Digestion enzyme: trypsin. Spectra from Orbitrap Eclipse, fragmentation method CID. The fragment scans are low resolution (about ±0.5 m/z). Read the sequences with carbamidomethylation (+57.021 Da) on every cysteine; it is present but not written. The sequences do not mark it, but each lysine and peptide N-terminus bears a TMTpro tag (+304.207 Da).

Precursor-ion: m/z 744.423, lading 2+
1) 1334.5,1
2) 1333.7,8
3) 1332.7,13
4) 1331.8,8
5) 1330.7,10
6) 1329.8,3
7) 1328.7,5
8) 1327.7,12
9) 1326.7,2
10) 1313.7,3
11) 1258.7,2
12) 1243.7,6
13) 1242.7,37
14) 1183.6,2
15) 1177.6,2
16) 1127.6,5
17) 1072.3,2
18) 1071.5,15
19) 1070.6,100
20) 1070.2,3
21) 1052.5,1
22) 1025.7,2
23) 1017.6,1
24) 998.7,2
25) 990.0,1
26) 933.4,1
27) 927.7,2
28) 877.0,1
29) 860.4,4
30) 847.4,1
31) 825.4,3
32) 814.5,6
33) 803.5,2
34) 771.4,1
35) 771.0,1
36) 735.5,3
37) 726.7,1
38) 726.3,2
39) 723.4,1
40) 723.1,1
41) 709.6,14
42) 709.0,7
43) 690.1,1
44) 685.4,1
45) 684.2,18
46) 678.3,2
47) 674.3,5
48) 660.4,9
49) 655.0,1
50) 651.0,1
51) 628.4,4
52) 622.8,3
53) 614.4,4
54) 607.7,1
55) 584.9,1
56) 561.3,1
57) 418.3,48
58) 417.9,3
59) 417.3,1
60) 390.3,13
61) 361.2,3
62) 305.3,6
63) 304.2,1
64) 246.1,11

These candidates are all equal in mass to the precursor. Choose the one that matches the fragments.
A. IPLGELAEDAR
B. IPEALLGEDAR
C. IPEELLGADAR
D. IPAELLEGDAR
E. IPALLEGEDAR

(A)

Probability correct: 99%
Peaks accounted for:
- 246.1: y2
- 361.2: y3
- 390.3: a1
- 418.3: b1
- 628.4: b3
- 674.3: y6
- 735.5: precursor-H2O^2
- 814.5: b5
- 860.4: y8
- 927.7: b6
- 998.7: b7
- 1070.6: y10
- 1071.5: y10 isotope
- 1127.6: b8
- 1242.7: b9
- 1243.7: b9 isotope
- 1313.7: b10